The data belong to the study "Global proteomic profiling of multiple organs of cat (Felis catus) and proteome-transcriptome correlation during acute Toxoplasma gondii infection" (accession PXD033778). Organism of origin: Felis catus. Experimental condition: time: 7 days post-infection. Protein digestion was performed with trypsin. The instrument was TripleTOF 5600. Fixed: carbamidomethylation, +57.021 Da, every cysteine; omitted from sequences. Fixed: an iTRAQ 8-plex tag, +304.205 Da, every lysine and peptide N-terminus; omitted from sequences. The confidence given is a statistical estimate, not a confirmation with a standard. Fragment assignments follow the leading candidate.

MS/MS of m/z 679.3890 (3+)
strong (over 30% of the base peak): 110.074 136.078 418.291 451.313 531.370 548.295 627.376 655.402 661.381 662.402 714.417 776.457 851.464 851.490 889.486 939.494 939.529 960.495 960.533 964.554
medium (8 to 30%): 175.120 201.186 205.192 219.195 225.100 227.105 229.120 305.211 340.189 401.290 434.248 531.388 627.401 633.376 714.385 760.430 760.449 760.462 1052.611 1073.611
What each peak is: y1 at 451.313, y3 at 655.402, b1 at 418.291, b2 at 531.388, b3 at 662.402, b4 at 776.457, b5 at 939.529, b6 at 1052.611, y5-H2O^2 at 434.248, imm. Y at 136.078, whole tag at 305.211
Possible identities:
#1 LIMNYLVTEGFK (0.99)
Mods: only the fixed ones | Formula: C81[13C]14H154N20[15N]2O24S | Monoisotopic mass: 2035.1637 Da | Intensity explained: 29% | Backbone bonds with an ion: 8 of 11 | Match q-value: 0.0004 | Source protein: CTLH domain-containing protein (GID8, A0ABI7WEB0) | Organism: Felis catus | Observed mass: 2035.145 Da | Order taken from the database: V7-E9, G10-F11